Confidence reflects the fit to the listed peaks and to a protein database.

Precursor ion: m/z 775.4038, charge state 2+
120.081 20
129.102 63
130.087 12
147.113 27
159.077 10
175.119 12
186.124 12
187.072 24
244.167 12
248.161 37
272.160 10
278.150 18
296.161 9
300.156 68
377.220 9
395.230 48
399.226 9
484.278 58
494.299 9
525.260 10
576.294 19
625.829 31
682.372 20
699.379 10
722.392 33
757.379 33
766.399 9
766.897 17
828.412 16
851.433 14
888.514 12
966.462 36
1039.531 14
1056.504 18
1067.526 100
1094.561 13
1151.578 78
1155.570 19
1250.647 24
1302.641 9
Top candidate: GEIVGKDEPMVFTK
Confidence: 0.99
Elemental formula: C69H112N16O22S
Calculated monoisotopic mass: 1548.7858 Da
Precursor error: +4.7 ppm
Intensity explained: 71%
Cleavages seen: 11 of 13
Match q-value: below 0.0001
Protein match: Large ribosomal subunit protein eL20 (rpl18a, Q6M157)
Observed mass: 1548.793 Da
Stretches of unproven order: G1-E2, P9-M10
Ion assignments:
120.08  imm F
129.10  y1-H2O+
130.09  y1-NH3+
147.11  y1+
159.08  a2+
186.12  int GK
187.07  b2+
248.16  y2+
272.16  a3+
300.16  b3+
377.22  y3-H2O+
395.23  y3+
399.23  b4+
494.30  y4+
576.29  y10++
625.83  y11++
682.37  y12++
722.39  y6+
766.40  prec-H2O++
766.90  prec-H2O++ M+1
828.41  b8+
851.43  y7+
966.46  y8+
1056.50  b10+
1094.56  y9+
1151.58  y10+
1155.57  b11+
1250.65  y11+
1302.64  b12+

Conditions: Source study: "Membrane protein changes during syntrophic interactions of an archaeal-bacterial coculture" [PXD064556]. The study covers Nitratidesulfovibrio vulgaris str. Hildenborough and Methanococcus maripaludis S2. Conditions of this sample: treatment: monoculture; material: whole cells; medium: CCMA medium, anaerobic, 37 °C; time: stationary phase. The digesting enzyme was trypsin. Instrument: Orbitrap Exploris 480 (fragmentation by HCD).